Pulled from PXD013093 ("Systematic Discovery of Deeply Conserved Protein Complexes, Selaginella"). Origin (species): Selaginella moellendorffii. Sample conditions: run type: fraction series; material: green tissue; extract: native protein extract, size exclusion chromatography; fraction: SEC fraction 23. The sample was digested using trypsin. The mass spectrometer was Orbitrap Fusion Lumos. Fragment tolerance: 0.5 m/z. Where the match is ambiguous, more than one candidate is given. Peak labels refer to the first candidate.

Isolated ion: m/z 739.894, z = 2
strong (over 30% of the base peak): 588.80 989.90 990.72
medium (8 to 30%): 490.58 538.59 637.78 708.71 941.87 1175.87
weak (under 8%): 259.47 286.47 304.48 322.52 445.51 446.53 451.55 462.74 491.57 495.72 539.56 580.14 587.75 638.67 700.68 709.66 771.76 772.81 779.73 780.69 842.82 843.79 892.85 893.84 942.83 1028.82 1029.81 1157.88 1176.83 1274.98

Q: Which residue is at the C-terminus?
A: Arginine, i.e. R.

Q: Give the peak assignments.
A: 322.52 -> y2; 451.55 -> y3; 538.59 -> y4; 637.78 -> y5; 708.71 -> y6; 779.73 -> y7; 892.85 -> y8; 989.90 -> y9; 495.72 -> y9^2+; 1175.87 -> y10; 588.80 -> y10^2+; 490.58 -> b4; 587.75 -> b5; 700.68 -> b6; 771.76 -> b7; 842.82 -> b8; 941.87 -> b9; 1028.82 -> b10; 286.47 -> b3-H2O; 491.57 -> b4 isotope; 539.56 -> y4 isotope; 638.67 -> y5 isotope; 709.66 -> y6 isotope; 772.81 -> b7 isotope; 780.69 -> y7 isotope; 843.79 -> b8 isotope; 893.84 -> y8 isotope; 942.83 -> b9 isotope; 990.72 -> y9 isotope; 1029.81 -> b10 isotope; 1176.83 -> y10 isotope

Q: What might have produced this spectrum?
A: GFVWPLAAVSEFR
Confidence in the match: almost certain, 99%
Runners-up: none close